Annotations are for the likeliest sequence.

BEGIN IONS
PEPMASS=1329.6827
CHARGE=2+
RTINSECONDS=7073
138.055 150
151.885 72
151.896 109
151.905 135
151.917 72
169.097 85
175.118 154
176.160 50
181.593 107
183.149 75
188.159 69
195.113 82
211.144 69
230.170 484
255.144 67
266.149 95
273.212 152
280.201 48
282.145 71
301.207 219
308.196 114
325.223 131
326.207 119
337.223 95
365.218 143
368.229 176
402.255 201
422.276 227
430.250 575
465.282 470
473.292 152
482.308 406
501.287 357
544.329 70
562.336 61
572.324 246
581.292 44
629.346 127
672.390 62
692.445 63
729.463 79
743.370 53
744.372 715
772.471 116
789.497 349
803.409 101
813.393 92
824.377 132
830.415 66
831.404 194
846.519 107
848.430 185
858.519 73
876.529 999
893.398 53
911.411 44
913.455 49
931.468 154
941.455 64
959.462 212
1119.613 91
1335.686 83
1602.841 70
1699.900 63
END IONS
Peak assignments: {"PA internal": 169.097, "y1": 175.118, "PL-CO internal": 183.149, "PP internal": 195.113, "PL internal": 211.144, "intact tag": 230.170, "PPA internal": 266.149, "a1": 273.212, "SPP internal": 282.145, "b1": 301.207, "PPL internal": 308.196, "PPAV internal": 365.218, "y3-NH3": 368.229, "a2": 402.255, "b2": 430.250, "y4-NH3": 465.282, "a3": 473.292, "y4": 482.308, "b3": 501.287, "a4": 544.329, "b4": 572.324, "PPAVSE internal": 581.292, "b5": 629.346, "y6": 692.445, "b6": 744.372, "y7-NH3": 772.471, "y7": 789.497, "a7": 803.409, "b7-H2O": 813.393, "b7": 831.404, "y8-H2O": 858.519, "y8": 876.529, "a8": 931.468, "b8-H2O": 941.455, "b8": 959.462, "y11": 1119.613, "y13": 1335.686, "y16": 1602.841, "y17": 1699.900}
Likeliest peptide: [TMT6plex]-AEAAGDSQPPAVSEGADSPPLPPLR 0.99
Modifications: a TMT 6/10/11-plex tag on the N-terminus
Theoretical neutral mass: 2657.3500 Da
Mass error: +0.3 ppm
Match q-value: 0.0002
Precursor neutral mass: 2657.351 Da

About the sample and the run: The sample originates from Sus scrofa domesticus. The study compares lung proteomes of control pigs and pigs that breathed hydrogen sulfide, using this as a test case for MS2, SPS-MS3 and real-time-search MS3 acquisition of TMT-labelled peptides. All conditions are pooled in one TMT 11-plex, so each run holds a mix of control and H2S samples and differs only in acquisition method. Lung proteins extracted by boiling in SDS/NP-40 lysis buffer, BCA and in-gel quantitation, TMT 11-plex labelling, peptide fractionation, Orbitrap LC-MS with MS2, SPS-MS3 or RTS-MS3 acquisition. Experimental condition: material: lung tissue; tmt mix: control and hydrogen sulfide inhalation lung samples; fraction: fraction 4. Enzyme used for proteolysis: trypsin. Mass spectrometer Orbitrap Fusion Lumos, fragmentation HCD.